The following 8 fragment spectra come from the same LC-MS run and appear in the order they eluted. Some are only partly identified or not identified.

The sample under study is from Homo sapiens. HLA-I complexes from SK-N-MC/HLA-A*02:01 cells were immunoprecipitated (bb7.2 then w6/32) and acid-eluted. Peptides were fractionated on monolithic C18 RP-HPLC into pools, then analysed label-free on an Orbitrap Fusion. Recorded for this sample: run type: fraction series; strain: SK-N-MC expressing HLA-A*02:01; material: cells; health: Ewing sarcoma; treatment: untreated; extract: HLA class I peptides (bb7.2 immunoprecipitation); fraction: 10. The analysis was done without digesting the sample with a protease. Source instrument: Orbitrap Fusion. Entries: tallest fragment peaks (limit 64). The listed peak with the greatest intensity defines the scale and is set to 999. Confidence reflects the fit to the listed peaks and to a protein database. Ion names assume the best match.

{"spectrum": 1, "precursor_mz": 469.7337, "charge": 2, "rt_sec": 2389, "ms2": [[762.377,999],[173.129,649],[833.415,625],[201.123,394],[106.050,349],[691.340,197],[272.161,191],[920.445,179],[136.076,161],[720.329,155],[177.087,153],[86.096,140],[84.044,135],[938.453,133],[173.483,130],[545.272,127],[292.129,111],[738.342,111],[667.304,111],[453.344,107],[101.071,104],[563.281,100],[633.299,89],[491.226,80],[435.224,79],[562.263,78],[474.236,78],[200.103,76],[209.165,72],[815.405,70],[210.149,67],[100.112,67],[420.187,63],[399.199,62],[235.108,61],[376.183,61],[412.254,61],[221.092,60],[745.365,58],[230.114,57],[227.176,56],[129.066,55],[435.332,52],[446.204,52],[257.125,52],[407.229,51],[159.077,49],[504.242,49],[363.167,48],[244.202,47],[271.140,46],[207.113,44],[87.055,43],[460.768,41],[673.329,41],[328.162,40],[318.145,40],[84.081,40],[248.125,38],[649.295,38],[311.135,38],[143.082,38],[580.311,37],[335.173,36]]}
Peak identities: 84.044 is imm. Q-NH3; 86.096 is imm. L/I; 101.071 is imm. Q; 106.050 is y1; 129.066 is int GA; 136.076 is imm. Y; 143.082 is int AA; 159.077 is y2-H2O; 173.129 is a2; 177.087 is y2; 200.103 is int AQ; 201.123 is b2; 207.113 is int AY-CO; 221.092 is int YG; 230.114 is y3-H2O; 235.108 is int AY; 248.125 is y3; 257.125 is int GAQ; 271.140 is int AQA; 272.161 is b3; 292.129 is int AYG; 328.162 is int GAQA; 363.167 is int AYGA; 376.183 is y4; 407.229 is a4; 420.187 is int YGAQ; 435.224 is b4; 474.236 is b5-H2O; 504.242 is y6; 545.272 is b6-H2O; 563.281 is b6; 649.295 is y7-H2O; 667.304 is y7; 673.329 is b7-H2O; 691.340 is b7; 720.329 is y8-H2O; 738.342 is y8; 762.377 is b8; 815.405 is b9-H2O; 833.415 is b9; 938.453 is precursor
Rank 1: SLAYGAQAAS - 0.99
Protein: RNA-binding protein 14 (RBM14, Q96PK6)
Protein positions: 392-401

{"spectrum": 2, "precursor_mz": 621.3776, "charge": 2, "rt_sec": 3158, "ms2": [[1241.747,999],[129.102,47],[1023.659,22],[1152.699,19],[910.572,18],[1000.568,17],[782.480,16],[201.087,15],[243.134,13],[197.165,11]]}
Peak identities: 201.087 is y2-H2O; 782.480 is b7; 910.572 is b8; 1000.568 is y9; 1023.659 is b9; 1152.699 is b10; 1241.747 is precursor
Rank 1: KLLEIQGKIEA - 0.85
Protein: General transcription factor 3C polypeptide 4 (GTF3C4, Q9UKN8)
Protein positions: 668-678

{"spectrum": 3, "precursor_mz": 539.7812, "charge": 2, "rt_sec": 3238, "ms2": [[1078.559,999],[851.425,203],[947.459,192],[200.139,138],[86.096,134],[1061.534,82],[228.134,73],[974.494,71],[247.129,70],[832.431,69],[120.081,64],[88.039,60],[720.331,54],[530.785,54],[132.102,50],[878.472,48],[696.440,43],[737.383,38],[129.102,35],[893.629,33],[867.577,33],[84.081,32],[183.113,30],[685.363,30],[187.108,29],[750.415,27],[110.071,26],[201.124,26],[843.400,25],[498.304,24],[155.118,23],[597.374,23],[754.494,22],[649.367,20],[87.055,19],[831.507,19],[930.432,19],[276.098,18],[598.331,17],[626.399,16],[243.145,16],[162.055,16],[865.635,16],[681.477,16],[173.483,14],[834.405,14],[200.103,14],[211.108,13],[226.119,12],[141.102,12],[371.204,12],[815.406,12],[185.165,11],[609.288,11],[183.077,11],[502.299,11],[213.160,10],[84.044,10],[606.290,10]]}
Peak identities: 84.044 is imm. Q-NH3; 84.081 is imm. K-NH3; 86.096 is imm. L/I; 87.055 is a1; 88.039 is imm. D; 120.081 is imm. F; 132.102 is y1; 200.139 is a2; 211.108 is b2-NH3; 228.134 is b2; 247.129 is y2; 371.204 is int NKQ; 598.331 is b5; 609.288 is y5; 685.363 is b6; 737.383 is y6; 815.406 is b7-NH3; 832.431 is b7; 834.405 is y7-NH3; 851.425 is y7; 930.432 is b8-NH3; 947.459 is b8; 1078.559 is precursor
Rank 1: NLNKQSFDL - 0.95
Protein: Sister chromatid cohesion protein PDS5 homolog A (PDS5A, Q29RF7)
Protein positions: 219-227
Probably co-isolated: VLLKARLVPA, charge 2, m/z 540.37; its peaks: 187.108 is y2; 213.160 is b2; 626.399 is y6; 681.477 is b6; 754.494 is y7; 867.577 is y8; 893.629 is b8

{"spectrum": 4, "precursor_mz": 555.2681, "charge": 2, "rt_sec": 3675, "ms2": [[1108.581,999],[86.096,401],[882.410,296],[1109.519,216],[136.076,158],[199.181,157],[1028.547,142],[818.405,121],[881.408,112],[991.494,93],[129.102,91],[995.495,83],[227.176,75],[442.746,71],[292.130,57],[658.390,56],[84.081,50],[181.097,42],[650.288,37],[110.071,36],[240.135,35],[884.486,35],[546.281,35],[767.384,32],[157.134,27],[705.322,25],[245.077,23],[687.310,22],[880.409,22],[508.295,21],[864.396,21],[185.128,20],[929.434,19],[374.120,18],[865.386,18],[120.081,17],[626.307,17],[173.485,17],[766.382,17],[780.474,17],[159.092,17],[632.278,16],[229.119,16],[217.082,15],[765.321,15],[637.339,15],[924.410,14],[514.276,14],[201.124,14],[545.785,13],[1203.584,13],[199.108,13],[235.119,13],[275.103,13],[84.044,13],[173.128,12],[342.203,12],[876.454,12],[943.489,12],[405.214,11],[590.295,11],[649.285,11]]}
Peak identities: 84.044 is imm. Q-NH3; 86.096 is imm. L/I; 110.071 is imm. H; 136.076 is imm. Y; 275.103 is b2-NH3; 292.130 is b2; 405.214 is b3; 590.295 is y5; 687.310 is y6-H2O; 705.322 is y6; 818.405 is y7; 929.434 is y8-NH3
Rank 1: YQLDTGHYL - 0.90
Protein: Inositol hexakisphosphate kinase 1 (IP6K1, Q92551)
Protein positions: 266-274

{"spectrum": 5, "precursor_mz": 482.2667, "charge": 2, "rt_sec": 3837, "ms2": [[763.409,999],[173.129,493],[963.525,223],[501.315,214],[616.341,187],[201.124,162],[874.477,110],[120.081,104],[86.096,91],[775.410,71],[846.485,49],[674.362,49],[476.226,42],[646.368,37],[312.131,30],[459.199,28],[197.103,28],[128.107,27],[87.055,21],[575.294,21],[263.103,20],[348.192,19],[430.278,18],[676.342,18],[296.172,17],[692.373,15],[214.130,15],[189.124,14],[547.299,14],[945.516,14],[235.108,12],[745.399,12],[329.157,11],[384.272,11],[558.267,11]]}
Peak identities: 86.096 is imm. L/I; 120.081 is imm. F; 173.129 is a2; 189.124 is y2; 201.124 is b2; 214.130 is int GR; 235.108 is int FD-CO; 263.103 is int FD; 329.157 is int DGR; 348.192 is b3; 476.226 is int FDGR; 501.315 is y5; 616.341 is y6; 676.342 is b6; 745.399 is y7-H2O; 763.409 is y7; 775.410 is b7; 846.485 is a8; 874.477 is b8; 963.525 is precursor
Rank 1: SIFDGRVVA - 0.99
Protein: Calcium load-activated calcium channel (TMCO1, Q9UM00)
Protein positions: 158-166

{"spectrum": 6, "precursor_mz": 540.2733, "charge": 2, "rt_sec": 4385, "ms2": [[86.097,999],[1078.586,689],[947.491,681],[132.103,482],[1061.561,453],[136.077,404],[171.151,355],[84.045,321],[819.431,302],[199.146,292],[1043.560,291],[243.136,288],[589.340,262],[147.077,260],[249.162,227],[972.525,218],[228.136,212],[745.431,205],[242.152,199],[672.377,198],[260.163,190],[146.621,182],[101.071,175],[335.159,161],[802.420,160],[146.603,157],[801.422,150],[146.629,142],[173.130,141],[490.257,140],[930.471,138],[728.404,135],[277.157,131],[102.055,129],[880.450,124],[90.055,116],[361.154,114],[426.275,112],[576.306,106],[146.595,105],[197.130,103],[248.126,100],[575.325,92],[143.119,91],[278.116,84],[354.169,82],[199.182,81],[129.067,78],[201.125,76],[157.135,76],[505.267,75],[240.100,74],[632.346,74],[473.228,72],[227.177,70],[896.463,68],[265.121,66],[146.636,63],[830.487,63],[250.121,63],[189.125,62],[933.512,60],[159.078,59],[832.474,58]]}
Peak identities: 84.045 is imm. E-H2O; 86.097 is imm. L/I; 102.055 is imm. E; 132.103 is y1; 136.077 is imm. Y; 173.130 is a2; 189.125 is y2; 201.125 is b2
Rank 1: SLYENGINGI - 0.45

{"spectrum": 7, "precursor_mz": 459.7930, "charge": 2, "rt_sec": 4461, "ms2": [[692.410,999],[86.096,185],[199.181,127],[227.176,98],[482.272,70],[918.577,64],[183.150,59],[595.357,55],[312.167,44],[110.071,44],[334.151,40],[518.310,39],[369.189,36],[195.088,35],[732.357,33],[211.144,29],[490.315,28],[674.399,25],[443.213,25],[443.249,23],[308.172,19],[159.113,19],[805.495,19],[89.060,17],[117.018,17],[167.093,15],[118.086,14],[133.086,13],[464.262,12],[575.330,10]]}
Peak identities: 86.096 is imm. L/I; 110.071 is imm. H; 118.086 is y1; 167.093 is int GH-CO; 183.150 is int LP-CO; 195.088 is int GH; 199.181 is a2; 211.144 is int LP; 227.176 is b2; 308.172 is int LGH; 312.167 is y3; 369.189 is y4; 482.272 is y5; 518.310 is int PLLGH; 575.330 is int PLLGHG; 595.357 is y6; 692.410 is y7; 805.495 is y8; 918.577 is precursor
Rank 1: ILPLLGHGV - 0.99
Protein: WW domain-binding protein 11 (WBP11, Q9Y2W2)
Protein positions: 182-190

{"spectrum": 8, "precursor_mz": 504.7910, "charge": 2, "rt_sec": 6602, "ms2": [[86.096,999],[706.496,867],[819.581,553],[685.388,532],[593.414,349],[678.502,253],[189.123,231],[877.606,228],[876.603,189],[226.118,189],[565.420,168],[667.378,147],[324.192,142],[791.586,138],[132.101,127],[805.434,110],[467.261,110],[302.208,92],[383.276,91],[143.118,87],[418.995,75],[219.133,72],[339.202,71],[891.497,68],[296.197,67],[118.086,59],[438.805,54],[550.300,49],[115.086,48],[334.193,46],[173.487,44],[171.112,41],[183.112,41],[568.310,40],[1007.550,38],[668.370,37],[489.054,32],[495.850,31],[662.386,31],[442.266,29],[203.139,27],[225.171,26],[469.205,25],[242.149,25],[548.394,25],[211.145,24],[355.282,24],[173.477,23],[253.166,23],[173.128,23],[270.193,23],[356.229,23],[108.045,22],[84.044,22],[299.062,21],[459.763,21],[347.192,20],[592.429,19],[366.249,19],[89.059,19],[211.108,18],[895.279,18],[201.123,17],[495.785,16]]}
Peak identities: 84.044 is a1; 86.096 is imm. L/I; 118.086 is y1; 183.112 is a2; 201.123 is y2-H2O; 211.108 is b2; 219.133 is y2; 296.197 is a3; 324.192 is b3; 339.202 is int IPQ; 347.192 is y3; 442.266 is y4-H2O; 467.261 is int PQLQ; 495.785 is precursor-H2O(2+); 568.310 is int PQLQT; 662.386 is b6; 667.378 is y6-H2O; 685.388 is y6; 891.497 is b8
Rank 1: (-17.03)-QVIPQLQTV - 0.99
Protein: Transcription factor Sp4 (SP4, Q02446)
Protein positions: 166-174
Probably co-isolated: RLLPLLLGL, charge 2, m/z 504.35; its peaks: 132.101 is y1; 189.123 is y2; 270.193 is b2; 302.208 is y3; 383.276 is b3; 593.414 is b5; 706.496 is b6; 819.581 is b7; 876.603 is b8